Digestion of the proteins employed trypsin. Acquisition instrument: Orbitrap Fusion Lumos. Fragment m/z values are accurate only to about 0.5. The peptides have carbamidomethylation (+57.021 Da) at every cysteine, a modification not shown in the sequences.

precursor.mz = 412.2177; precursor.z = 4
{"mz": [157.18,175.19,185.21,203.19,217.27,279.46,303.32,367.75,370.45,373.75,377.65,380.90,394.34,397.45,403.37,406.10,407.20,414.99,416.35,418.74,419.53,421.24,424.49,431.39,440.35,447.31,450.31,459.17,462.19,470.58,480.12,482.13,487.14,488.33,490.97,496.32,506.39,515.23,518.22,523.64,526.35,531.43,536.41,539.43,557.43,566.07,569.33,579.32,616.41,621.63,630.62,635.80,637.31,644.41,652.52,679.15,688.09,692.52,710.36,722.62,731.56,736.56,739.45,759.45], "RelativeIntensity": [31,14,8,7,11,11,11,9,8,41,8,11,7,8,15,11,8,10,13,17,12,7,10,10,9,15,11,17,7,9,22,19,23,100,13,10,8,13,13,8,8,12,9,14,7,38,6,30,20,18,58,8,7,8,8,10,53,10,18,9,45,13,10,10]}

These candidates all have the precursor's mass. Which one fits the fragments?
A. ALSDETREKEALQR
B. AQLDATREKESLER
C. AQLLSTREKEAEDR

A.

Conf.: 0.99
Annotation: 175.19: y1 | 303.32: y2 | 416.35: y3 | 616.41: y5 | 566.07: y9^2 | 630.62: y10^2 | 688.09: y11^2 | 731.56: y12^2 | 185.21: b2 | 736.56: b13^2 | 157.18: a2 or y1-H2O | 488.33: y12^3 or a5